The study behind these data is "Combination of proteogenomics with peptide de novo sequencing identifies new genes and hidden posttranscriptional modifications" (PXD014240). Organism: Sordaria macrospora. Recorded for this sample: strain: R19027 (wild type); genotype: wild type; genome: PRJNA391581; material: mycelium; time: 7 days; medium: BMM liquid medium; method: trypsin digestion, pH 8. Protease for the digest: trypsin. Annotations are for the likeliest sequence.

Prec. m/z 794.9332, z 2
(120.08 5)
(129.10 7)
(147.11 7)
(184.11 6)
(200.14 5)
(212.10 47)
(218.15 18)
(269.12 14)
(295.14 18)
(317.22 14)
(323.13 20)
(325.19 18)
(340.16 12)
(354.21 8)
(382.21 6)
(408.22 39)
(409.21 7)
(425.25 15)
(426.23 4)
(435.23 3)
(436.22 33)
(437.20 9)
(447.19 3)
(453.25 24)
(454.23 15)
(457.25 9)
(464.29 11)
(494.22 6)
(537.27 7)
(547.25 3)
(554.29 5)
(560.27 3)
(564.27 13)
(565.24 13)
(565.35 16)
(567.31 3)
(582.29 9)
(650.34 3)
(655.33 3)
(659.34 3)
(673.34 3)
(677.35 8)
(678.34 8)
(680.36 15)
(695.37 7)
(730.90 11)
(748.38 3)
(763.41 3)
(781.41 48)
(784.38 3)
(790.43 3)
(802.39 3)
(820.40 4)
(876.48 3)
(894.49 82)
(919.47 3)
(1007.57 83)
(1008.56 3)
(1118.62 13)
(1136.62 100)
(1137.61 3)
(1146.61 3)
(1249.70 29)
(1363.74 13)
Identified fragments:
- y1, 147.11
- y2, 218.15
- y3, 317.22
- y4, 464.29
- y6, 680.36
- y7, 781.41
- y8, 894.49
- y9, 1007.57
- y10, 1136.62
- y11, 1249.70
- y12, 1363.74
- y13++, 730.90
- b4, 340.16
- b5, 453.25
- b6, 582.29
- b7, 695.37
- y1-H2O, 129.10
- y2-H2O, 200.14
- y8-H2O, 876.48
- y10-H2O, 1118.62
- b4-NH3, 323.13
- b5-H2O, 435.23
- b5-NH3, 436.22
- b6-H2O, 564.27
- b7-H2O, 677.35
- b7-NH3, 678.34
- a5, 425.25
- a6, 554.29
- internal PN-CO, 184.11
- internal PN, 212.10
- internal GPN, 269.12
- internal PNL, 325.19
- internal GPNL, 382.21
- internal PNLE, 454.23
- internal PNLEI, 567.31
- F immonium, 120.08
Ranked matches:
  AGPNLEILTDTFVAK [almost certain]
Modifications: none | Formula: C72H117N17O23 | Calculated mass: 1587.8508 Da | Precursor mass error: +0.6 ppm | Backbone bonds with an ion: 12 of 14 | Protein match: Glucose-methanol-choline oxidoreductase N-terminal domain-containing protein (SMACR_00180, A0A8S9A8V0) | Location: 233-247 | Organism: Sordaria macrospora | Stretches of unproven order: A1-G2, D10-T11